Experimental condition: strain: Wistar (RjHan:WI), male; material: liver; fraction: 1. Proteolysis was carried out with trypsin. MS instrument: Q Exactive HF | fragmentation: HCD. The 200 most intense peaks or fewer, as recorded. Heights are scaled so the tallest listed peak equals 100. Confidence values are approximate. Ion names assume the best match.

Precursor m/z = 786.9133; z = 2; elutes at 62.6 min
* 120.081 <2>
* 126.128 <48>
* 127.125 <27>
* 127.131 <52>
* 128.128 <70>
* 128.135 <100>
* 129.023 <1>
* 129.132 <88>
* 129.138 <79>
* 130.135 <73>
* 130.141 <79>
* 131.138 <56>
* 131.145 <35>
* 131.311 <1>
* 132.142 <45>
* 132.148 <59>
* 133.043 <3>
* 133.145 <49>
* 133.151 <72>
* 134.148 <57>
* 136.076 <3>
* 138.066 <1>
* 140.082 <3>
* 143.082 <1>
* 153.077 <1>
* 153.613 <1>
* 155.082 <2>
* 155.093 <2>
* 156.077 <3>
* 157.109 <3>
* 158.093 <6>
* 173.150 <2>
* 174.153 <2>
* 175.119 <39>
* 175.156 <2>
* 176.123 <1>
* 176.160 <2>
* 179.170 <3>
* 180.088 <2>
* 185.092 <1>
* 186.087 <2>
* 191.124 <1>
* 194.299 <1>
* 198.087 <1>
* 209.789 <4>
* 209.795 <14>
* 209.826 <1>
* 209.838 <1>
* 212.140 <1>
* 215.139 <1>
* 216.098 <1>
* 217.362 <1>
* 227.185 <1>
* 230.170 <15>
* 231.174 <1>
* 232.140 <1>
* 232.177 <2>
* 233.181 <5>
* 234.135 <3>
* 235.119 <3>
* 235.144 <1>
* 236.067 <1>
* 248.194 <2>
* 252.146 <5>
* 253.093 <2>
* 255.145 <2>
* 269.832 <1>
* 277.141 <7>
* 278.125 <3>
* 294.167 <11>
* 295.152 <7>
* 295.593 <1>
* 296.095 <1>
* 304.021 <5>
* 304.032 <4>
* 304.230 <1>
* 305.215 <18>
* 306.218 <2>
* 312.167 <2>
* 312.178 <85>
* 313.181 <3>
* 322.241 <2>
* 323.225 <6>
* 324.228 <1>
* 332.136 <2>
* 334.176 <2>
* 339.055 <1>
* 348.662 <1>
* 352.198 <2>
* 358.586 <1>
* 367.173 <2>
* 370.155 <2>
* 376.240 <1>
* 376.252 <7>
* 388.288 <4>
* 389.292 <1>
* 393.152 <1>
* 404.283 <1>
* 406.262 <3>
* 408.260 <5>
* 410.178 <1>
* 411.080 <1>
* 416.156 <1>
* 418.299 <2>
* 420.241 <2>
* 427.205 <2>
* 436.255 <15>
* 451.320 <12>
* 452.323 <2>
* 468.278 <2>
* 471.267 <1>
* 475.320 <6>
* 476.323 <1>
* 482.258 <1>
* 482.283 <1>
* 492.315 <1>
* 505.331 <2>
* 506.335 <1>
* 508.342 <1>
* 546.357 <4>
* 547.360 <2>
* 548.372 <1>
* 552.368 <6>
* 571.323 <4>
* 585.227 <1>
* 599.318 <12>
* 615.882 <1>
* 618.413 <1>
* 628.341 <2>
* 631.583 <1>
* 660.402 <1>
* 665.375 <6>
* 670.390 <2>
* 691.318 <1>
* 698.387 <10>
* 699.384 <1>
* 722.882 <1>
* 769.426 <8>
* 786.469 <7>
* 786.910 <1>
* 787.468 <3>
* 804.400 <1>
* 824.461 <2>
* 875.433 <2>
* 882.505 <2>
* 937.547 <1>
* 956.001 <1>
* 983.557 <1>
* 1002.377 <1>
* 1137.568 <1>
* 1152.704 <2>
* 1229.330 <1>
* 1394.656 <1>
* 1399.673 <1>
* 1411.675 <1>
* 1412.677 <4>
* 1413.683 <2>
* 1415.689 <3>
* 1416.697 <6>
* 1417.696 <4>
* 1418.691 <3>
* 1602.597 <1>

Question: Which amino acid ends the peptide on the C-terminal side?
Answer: That is arginine (R).

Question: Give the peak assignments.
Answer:
175.119,y1
312.178,y2
427.205,y3
691.318,y5
804.400,y6
875.433,y7
1137.568,y9
436.255,b1
599.318,b2
698.387,b3
769.426,b4
882.505,b5
983.557,b6
157.109,y1-18
158.093,y1-17
294.167,y2-18
295.152,y2-17
410.178,y3-17
408.260,a1
571.323,a2
670.390,a3
786.910,precursor^2
215.139,int(LT)
253.093,int(DH)
334.176,int(YVA)
416.156,int(YDH)
136.076,immonium Y
305.215,tag ion
126.128,reporter
127.125,reporter
127.131,reporter
128.128,reporter
128.135,reporter
129.132,reporter
129.138,reporter
130.135,reporter
130.141,reporter
131.138,reporter
131.145,reporter
132.142,reporter
132.148,reporter
133.145,reporter
133.151,reporter
134.148,reporter
176.123,y1 13C
306.218,tag ion 13C
313.181,y2 13C

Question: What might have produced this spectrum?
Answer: [TMTpro]-MYVALTYDHR
ID confidence: confident

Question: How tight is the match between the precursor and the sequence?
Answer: Expected m/z 786.9118; deviation +1.9 ppm.

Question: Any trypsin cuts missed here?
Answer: Zero.

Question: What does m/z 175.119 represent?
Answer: The identity of the m/z 175.119 peak is y1: the last residue (R), charge 1+.

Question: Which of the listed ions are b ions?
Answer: b1, b2, b3, b4, b5 and b6.